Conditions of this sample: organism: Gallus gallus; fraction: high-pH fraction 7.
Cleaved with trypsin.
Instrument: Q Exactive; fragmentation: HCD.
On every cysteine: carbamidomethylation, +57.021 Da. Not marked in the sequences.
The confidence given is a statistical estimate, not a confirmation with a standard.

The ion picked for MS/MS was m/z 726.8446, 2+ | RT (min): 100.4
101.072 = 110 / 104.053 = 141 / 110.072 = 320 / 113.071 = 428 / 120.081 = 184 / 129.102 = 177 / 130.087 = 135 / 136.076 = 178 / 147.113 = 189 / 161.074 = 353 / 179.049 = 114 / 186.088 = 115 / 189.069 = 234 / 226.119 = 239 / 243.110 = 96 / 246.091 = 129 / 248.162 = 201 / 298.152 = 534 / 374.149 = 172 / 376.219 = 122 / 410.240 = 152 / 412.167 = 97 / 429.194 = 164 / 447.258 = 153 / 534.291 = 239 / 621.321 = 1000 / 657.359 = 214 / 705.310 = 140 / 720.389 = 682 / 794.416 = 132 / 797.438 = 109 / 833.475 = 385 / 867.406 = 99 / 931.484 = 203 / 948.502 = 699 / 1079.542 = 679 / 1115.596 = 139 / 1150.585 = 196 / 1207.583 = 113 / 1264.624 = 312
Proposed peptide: GMGGAMDLVSSAQTK
Est. probability: 0.99
Calculated monoisotopic mass: 1451.6748 Da; Bonds covered: 13 of 14; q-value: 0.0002
Fragment assignments: 621.321 is y6 | 948.502 is y9 | 720.389 is y7 | 1079.542 is y10 | 833.475 is y8 | 161.074 is a2 | 1264.624 is y13 | 534.291 is y5 | 189.069 is b2 | 931.484 is y9-NH3 | 248.162 is y2 | 1150.585 is y11 | 147.113 is y1 | 129.102 is y1-H2O | 374.149 is b5 | 447.258 is y4 | 104.053 is Imm-M | 130.087 is y1-NH3 | 246.091 is b3 | 376.219 is y3 | 186.088 is internal GGA | 101.072 is Imm-Q